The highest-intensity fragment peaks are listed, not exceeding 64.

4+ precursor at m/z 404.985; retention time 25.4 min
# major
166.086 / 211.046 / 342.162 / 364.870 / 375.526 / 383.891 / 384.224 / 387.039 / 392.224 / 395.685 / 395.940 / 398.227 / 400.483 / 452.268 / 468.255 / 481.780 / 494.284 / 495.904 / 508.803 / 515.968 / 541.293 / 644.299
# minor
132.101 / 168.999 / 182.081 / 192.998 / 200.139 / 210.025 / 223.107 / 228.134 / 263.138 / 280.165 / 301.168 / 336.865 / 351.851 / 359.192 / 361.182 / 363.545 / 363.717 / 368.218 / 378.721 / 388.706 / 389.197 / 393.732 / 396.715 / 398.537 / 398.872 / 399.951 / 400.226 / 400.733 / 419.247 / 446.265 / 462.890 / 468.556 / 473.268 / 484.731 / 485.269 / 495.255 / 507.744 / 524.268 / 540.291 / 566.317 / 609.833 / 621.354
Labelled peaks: 166.086 y1 | 200.139 b2 | 263.138 y2 | 301.168 b6^2+ | 378.721 y7-NH3^2+ | 400.483 p-H2O^4+ | 400.733 p-NH3^4+ | 419.247 b12^3+ | 452.268 b13^3+ | 473.268 y13^3+ | 508.803 y9^2+ | 515.968 y14^3+ | 566.317 y10^2+ | 609.833 y11^2+
Leading candidate: AKKASDSRAAIRVPF
Assignment confidence: 99%
Chemical formula: C71H121N23O20 | Cleavages seen: 8 of 14 | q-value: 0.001 | Source protein: Uncharacterized protein (CHLRE_13g573400v5, A8HSV0) | Organism: Chlamydomonas reinhardtii | Cleavage: one end was not made by the enzyme

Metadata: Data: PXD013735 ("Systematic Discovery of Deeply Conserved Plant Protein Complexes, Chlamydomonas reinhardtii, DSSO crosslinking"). Sample organism: Chlamydomonas reinhardtii. Recorded for this sample: run type: fraction series; strain: UTEX 90; material: whole-cell native extract; treatment: DSSO crosslinking (0.5 mM, 1 hour); extract: size exclusion chromatography fraction of native extract; fraction: SEC fraction 6. Digestion: chymotrypsin. For these measurements the instrument was Orbitrap Fusion Lumos and fragmentation was done by CID.